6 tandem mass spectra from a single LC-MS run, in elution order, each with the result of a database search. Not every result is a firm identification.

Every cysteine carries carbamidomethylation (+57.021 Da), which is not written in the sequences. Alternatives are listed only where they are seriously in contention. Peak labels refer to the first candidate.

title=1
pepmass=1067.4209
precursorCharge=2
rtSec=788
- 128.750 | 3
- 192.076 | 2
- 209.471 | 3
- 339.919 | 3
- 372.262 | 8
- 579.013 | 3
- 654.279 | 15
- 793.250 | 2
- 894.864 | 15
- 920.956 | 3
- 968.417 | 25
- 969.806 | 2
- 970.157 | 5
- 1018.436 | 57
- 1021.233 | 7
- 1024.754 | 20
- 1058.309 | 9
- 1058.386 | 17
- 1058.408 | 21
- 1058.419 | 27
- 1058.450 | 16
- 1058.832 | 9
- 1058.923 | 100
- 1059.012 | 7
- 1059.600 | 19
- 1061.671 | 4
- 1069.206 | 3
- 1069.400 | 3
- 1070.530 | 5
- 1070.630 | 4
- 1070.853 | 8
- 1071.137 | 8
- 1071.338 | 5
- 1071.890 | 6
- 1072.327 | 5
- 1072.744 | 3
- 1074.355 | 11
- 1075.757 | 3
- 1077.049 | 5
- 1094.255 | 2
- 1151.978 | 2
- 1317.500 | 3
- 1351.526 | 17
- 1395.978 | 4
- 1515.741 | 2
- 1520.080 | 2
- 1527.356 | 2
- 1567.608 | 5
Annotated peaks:
y3 +PKK: 372.262
y5 +DS(+79.97): 654.279
y15²⁺: 894.864
b12: 1351.526
precursor-H3PO4²⁺: 1018.436
precursor-H2O²⁺: 1058.419
precursor-NH3²⁺: 1058.923
Rank 1: ESEEGNPVRGS(+79.97)EEDS(+79.97)PKK - possible / ES(+79.97)EEGNPVRGSEEDS(+79.97)PKK - unlikely

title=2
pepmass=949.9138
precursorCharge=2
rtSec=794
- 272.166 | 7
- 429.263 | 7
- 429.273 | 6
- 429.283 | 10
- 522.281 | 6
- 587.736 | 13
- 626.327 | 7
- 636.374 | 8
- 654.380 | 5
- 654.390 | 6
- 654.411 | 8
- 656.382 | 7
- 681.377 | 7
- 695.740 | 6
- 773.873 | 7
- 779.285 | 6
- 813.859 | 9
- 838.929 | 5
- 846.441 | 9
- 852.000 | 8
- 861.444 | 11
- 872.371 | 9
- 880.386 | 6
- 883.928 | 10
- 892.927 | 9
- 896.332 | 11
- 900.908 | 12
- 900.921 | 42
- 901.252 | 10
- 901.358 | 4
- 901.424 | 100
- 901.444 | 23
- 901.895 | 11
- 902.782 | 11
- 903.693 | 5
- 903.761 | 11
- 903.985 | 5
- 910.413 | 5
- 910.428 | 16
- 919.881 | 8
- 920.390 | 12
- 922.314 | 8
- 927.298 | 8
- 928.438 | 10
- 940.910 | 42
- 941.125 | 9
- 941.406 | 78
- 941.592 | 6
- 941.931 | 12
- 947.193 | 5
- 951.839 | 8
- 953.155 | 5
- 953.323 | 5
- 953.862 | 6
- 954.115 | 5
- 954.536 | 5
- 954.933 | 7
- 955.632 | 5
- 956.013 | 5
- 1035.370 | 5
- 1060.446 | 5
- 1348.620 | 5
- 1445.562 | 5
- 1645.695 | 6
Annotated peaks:
y5: 654.380
y12: 1445.562
y14 +AE: 1645.695
b6: 626.327
b10-H2O: 1060.446
b15-H3PO4²⁺: 813.859
precursor-H3PO4²⁺: 900.921
precursor-H2O²⁺: 940.910
precursor-NH3²⁺: 941.406
Rank 1: RPAEATSS(+79.97)PTS(+79.97)PERPR - unlikely / RPAEATS(+79.97)SPTS(+79.97)PERPR - unlikely / RPAEATS(+79.97)S(+79.97)PTSPERPR - unlikely / RPAEATSSPT(+79.97)S(+79.97)PERPR - unlikely

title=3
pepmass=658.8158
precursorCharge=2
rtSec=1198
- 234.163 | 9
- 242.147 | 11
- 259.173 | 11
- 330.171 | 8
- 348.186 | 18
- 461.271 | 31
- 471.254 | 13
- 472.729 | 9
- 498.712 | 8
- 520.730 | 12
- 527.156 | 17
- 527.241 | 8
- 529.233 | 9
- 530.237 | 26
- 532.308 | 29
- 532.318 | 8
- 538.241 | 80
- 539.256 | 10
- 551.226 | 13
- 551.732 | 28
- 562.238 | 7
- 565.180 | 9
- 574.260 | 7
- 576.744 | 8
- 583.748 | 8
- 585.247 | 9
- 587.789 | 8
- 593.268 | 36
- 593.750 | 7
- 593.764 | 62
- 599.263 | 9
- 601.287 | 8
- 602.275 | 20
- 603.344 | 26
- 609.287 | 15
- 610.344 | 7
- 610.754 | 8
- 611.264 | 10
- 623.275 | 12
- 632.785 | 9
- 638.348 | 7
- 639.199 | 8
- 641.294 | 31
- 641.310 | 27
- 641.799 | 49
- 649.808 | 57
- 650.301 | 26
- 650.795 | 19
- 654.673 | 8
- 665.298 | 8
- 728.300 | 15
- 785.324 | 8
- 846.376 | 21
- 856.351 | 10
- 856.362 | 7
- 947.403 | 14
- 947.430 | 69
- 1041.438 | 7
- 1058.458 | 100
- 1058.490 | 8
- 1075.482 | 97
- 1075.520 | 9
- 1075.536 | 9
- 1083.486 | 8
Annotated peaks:
y3 +NSK: 348.186
y4 +L: 461.271
y5 +A: 532.308
y6 +A: 603.344
y7 +Y(+79.97): 846.376
y8 +T: 947.430
y9 +Q: 1075.482
y9²⁺: 538.241
y10²⁺ +Q: 602.275
b2 +LQ: 242.147
b4 +QT: 471.254
b6 +Y(+79.97)A: 785.324
b7 +A: 856.362
b9 +LN: 1083.486
y3-H2O: 330.171
y9-NH3: 1058.458
y9-H2O²⁺: 529.233
y10-H2O²⁺: 593.268
y10-NH3²⁺: 593.764
precursor-H2O²⁺: 649.808
precursor-NH3²⁺: 650.301
Rank 1: LQQTY(+79.97)AALNSK - confident
Formula: C54H90N15O21P | Precursor error: -0.2 ppm | Share of listed intensity explained: 58% | From protein: Ras GTPase-activating-like protein IQGAP1 (IQGAP1, P46940) | Location: 1506-1516

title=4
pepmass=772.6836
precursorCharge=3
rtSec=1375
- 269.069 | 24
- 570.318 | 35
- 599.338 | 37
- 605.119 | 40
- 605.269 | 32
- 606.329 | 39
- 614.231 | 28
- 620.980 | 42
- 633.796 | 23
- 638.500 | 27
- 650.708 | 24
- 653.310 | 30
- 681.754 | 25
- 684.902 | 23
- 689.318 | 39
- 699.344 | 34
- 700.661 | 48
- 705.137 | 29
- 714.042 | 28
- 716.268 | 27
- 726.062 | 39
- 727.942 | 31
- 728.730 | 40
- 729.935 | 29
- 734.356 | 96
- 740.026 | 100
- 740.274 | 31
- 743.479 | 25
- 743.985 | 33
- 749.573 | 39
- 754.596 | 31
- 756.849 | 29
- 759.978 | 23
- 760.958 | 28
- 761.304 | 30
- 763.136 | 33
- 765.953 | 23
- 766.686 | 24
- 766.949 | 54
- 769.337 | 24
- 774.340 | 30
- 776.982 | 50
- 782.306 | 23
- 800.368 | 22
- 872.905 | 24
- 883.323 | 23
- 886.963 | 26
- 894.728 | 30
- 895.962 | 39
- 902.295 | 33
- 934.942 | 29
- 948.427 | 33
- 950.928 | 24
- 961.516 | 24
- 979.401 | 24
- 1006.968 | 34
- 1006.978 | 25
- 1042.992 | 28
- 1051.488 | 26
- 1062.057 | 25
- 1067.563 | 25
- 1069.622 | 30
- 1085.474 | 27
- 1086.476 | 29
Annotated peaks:
y9: 1067.563
y17²⁺: 934.942
y19²⁺ +GS: 1006.968
y20³⁺ +S: 700.661
b19²⁺: 979.401
b21²⁺ +VL: 1085.474
b16-NH3²⁺: 782.306
precursor-H3PO4³⁺: 740.026
precursor-H2O³⁺: 766.686
Rank 1: SESGSPSAGGHS(+79.97)KPPHS(+79.97)PLVLK - unlikely / SESGSPS(+79.97)AGGHSKPPHS(+79.97)PLVLK - unlikely

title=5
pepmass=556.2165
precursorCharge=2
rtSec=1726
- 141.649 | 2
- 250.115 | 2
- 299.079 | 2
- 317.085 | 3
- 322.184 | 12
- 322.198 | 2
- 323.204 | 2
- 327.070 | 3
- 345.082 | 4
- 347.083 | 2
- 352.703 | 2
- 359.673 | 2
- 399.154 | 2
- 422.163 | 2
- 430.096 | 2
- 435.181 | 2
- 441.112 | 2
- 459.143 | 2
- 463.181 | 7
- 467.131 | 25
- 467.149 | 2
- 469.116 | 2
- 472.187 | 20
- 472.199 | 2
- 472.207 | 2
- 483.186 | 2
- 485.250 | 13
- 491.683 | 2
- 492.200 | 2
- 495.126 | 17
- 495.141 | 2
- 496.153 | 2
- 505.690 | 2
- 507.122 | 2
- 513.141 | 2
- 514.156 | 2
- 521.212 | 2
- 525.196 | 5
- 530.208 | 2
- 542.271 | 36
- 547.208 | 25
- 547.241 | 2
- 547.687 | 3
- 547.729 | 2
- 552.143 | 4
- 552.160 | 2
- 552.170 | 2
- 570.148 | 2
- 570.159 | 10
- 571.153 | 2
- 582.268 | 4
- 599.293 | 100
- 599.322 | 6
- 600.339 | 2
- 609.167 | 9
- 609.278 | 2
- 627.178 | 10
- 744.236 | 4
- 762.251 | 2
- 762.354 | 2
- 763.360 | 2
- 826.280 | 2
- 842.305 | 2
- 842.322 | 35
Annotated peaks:
y2 +FR: 322.184
y3 +Y: 485.250
y4 +G: 542.271
y5 +G: 599.293
y6 +Y(+79.97): 842.322
y7²⁺ +T: 472.187
b4: 513.141
b5 +G: 570.159
b6 +G: 627.178
y5-NH3: 582.268
y7-H2O²⁺: 463.181
b4-H2O: 495.126
b5-H2O: 552.143
b6-H2O: 609.167
precursor-H2O²⁺: 547.208
TY(+79.97) internal: 345.082
Rank 1: (-17.03)-QGTY(+79.97)GGYFR - confident
Formula: C48H63N12O17P | Precursor error: +1.1 ppm | Share of listed intensity explained: 71%

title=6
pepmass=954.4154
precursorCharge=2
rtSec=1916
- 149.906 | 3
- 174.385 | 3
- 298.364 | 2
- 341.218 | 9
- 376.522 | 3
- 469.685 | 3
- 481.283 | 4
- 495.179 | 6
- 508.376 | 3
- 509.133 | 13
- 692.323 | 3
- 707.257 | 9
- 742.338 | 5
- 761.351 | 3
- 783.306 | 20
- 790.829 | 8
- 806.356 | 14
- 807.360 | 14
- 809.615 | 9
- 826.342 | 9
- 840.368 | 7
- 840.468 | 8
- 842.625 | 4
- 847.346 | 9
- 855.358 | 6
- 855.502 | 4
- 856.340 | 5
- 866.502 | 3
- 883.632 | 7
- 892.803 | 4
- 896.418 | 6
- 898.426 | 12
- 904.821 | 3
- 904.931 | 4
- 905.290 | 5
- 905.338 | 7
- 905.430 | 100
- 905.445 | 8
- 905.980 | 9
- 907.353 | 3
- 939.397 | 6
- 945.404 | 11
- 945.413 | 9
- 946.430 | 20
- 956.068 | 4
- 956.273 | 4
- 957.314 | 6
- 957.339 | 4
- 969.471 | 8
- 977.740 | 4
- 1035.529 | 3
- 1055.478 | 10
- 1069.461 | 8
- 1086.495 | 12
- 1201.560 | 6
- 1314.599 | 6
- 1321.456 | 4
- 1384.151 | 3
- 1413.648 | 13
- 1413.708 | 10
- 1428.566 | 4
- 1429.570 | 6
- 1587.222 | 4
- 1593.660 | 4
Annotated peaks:
y10: 1201.560
y12 +PD: 1413.648
y13²⁺ +S(+79.97): 790.829
y14²⁺ +E: 855.358
b4: 495.179
b6 +PD: 707.257
b9 +FSK: 1069.461
b12 +DED: 1428.566
y14-H3PO4²⁺: 806.356
b10-H3PO4: 1086.495
precursor-H3PO4²⁺: 905.430
precursor-H2O²⁺: 945.413
b12 13C: 1429.570
Rank 1: VVES(+79.97)PDFSKDEDYLGK - probable
Formula: C81H123N18O33P | Precursor error: -3.9 ppm | Share of listed intensity explained: 38% | From protein: SEC23-interacting protein (SEC23IP, Q9Y6Y8) | Location: 923-938

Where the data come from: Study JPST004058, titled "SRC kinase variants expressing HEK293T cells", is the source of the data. Species: Homo sapiens. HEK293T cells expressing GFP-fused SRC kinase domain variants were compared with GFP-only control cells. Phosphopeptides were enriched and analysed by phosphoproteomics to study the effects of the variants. The enzyme used for digestion was trypsin.